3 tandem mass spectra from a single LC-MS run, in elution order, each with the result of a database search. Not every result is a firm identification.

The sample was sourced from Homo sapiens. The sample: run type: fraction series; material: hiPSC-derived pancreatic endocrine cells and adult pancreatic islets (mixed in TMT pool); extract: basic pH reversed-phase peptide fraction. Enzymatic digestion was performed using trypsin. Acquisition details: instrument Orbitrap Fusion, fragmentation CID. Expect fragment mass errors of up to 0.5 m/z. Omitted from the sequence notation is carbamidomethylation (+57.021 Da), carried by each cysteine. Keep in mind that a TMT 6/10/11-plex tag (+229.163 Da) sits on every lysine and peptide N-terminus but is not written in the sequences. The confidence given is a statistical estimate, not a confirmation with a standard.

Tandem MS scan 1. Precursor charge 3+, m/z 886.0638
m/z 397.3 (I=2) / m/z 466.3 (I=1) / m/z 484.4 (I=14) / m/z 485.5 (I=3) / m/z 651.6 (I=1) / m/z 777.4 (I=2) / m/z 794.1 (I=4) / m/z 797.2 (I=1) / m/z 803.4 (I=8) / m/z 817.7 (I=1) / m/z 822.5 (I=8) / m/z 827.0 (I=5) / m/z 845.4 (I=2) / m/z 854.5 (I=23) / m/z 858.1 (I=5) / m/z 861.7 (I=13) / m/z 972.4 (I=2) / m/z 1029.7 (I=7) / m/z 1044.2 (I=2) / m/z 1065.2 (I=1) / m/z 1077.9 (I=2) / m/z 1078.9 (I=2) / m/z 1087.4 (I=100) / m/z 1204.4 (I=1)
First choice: EYEATLEECCAKDDPHAC - favoured
Measured neutral mass: 2655.170 Da
Assigned peaks:
mz,ion
1087.4,b14²⁺
484.4,y4
803.4,b16³⁺
1029.7,b13²⁺
827.0,b17³⁺
485.5,y4 iso1
972.4,b12²⁺

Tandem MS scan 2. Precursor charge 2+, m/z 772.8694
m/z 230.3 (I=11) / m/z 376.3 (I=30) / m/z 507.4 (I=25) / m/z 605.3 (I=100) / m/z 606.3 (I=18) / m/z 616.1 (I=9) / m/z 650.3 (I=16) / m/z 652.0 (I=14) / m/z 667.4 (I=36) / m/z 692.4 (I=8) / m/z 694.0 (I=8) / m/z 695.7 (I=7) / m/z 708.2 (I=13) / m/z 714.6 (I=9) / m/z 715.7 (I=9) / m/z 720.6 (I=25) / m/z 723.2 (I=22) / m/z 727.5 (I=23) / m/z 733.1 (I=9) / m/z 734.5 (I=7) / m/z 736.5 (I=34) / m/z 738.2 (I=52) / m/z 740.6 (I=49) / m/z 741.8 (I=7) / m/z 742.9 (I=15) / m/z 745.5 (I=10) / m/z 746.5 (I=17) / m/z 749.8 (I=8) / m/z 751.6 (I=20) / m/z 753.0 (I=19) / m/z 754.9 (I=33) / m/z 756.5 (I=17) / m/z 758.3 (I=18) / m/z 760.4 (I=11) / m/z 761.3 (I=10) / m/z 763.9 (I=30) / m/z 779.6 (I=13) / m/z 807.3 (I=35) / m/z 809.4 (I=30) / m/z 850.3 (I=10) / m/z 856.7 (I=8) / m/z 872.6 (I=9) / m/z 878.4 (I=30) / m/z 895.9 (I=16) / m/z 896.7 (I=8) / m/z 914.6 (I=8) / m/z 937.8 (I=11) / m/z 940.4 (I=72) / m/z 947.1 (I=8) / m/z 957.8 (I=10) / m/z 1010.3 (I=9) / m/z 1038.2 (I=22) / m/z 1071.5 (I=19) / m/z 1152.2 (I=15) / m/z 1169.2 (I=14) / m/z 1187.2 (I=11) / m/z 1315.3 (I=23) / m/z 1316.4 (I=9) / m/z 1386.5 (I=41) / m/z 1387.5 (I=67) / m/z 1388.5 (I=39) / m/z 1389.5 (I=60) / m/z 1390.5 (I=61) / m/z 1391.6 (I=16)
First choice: YDD(-18.01)MAACMK - uncertain / YD(-18.01)DMAACMK - uncertain
Localization is not certain.
Measured neutral mass: 1543.724 Da
Assigned peaks (top candidate):
mz,ion
605.3,b3
940.4,y6
738.2,y4
667.4,y3
807.3,b5
763.9,parent-H2O²⁺
878.4,b6
376.3,y1
809.4,y5
507.4,y2
606.3,b3 iso1
650.3,y3-NH3

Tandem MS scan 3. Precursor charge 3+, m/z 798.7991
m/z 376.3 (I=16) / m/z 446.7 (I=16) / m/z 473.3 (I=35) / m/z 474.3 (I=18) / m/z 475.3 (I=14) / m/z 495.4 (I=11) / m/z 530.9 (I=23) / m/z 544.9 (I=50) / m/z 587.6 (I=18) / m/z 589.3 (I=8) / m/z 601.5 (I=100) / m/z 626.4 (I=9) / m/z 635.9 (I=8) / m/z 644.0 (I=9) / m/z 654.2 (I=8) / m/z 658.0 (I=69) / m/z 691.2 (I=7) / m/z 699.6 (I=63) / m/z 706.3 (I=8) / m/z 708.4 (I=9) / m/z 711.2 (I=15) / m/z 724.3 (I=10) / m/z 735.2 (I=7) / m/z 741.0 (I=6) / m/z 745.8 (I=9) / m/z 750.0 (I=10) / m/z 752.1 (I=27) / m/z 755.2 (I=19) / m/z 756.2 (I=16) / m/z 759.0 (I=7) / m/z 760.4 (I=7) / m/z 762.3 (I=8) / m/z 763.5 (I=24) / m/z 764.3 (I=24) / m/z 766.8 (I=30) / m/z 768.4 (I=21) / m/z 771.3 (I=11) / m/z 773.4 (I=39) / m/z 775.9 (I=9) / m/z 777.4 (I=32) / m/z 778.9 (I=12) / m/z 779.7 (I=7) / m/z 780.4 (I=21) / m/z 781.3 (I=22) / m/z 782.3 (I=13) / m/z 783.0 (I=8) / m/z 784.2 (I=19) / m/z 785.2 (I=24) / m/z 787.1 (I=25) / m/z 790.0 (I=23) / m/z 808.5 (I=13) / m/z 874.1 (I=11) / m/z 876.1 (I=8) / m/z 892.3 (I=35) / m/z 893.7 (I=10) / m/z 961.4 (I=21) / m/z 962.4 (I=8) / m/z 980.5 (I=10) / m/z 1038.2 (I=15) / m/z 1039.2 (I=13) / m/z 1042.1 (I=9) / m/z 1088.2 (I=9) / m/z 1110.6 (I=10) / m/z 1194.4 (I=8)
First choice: no reliable match
Measured neutral mass: 2393.375 Da